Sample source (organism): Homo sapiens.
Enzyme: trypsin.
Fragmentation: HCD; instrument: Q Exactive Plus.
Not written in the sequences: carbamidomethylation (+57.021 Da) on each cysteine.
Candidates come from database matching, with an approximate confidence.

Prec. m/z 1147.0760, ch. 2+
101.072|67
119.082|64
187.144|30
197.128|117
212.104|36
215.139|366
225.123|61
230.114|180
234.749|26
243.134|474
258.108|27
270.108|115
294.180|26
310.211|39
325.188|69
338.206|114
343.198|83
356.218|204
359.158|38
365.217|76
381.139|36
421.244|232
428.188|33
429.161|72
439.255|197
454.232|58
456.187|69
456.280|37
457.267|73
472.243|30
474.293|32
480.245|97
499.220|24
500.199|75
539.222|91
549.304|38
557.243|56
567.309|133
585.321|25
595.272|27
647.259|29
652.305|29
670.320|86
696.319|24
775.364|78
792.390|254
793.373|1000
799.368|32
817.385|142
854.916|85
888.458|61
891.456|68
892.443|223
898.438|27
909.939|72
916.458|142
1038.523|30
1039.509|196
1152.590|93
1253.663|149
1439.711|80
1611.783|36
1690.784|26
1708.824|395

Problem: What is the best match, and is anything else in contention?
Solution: ELLTQPGDWTLFVPTN(deam)DAFK, probability 0.99

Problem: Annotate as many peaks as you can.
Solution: 101.072 -> imm(Q), 197.128 -> int VP, 212.104 -> int TQ-H2O, 215.139 -> a2, 225.123 -> b2-H2O, 230.114 -> int TQ, 243.134 -> b2, 270.108 -> int PGD, 294.180 -> y2, 325.188 -> int LTQ-H2O, 338.206 -> b3-H2O, 343.198 -> int LTQ, 356.218 -> b3, 365.217 -> y3, 429.161 -> int PTN(deam)D, 439.255 -> b4-H2O, 456.187 -> int PGDW, 456.280 -> int LLTQ, 457.267 -> b4, 480.245 -> y4, 500.199 -> int PTN(deam)DA, 567.309 -> b5-H2O, 585.321 -> b5, 595.272 -> y5, 670.320 -> int PGDWTL, 696.319 -> y6, 775.364 -> y7-H2O, 793.373 -> y7, 854.916 -> y15(2+), 892.443 -> y8, 909.939 -> y16-H2O(2+), 1039.509 -> y9, 1152.590 -> y10, 1439.711 -> y12, 1611.783 -> y14, 1708.824 -> y15

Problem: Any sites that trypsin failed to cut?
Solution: It has none.

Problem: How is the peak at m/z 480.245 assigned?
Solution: The ion y4 gives the peak at m/z 480.245; it corresponds to the last 4 residues (DAFK), charge 1+.

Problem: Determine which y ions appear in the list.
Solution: y2, y3, y4, y5, y6, y7, y8, y9, y10, y12, y14 and y15.